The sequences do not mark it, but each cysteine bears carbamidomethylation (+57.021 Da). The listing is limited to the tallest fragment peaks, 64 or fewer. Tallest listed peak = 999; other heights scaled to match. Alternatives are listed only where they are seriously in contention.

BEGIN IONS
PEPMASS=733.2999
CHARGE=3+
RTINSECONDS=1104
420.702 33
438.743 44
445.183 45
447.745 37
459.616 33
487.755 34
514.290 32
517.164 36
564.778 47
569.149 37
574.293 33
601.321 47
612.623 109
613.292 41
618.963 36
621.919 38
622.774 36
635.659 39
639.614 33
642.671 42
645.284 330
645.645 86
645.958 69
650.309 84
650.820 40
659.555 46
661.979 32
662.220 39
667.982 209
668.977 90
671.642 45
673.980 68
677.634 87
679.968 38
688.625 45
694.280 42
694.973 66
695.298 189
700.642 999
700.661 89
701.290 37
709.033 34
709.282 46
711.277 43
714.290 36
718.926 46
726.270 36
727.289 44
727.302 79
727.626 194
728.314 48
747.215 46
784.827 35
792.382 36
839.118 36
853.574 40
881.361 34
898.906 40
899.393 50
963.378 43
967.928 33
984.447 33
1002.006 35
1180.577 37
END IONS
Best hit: S[Phospho]PHDSKS[Phospho]PLDHRS[Phospho]PLER (30%); or S[Phospho]PHDS[Phospho]KSPLDHRS[Phospho]PLER (10%); or SPHDS[Phospho]KS[Phospho]PLDHRS[Phospho]PLER (5%)
Measured neutral mass: 2196.878 Da
Peak labels, assuming the first:
m/z 438.743: y7-H3PO4(2+)
m/z 514.290: y4
m/z 601.321: y10-H3PO4(2+)
m/z 645.284: y15(3+)
m/z 650.309: y10(2+)
m/z 677.634: y16(3+)
m/z 700.642: parent-H3PO4(3+)
m/z 727.289: parent-H2O(3+)
m/z 727.626: parent-NH3(3+)
m/z 792.382: y13-H3PO4(2+)
m/z 898.906: y14(2+)

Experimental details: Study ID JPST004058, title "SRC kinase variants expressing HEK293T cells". The sample was sourced from Homo sapiens. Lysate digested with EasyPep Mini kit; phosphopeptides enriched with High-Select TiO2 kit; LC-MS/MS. Proteins were proteolysed with trypsin.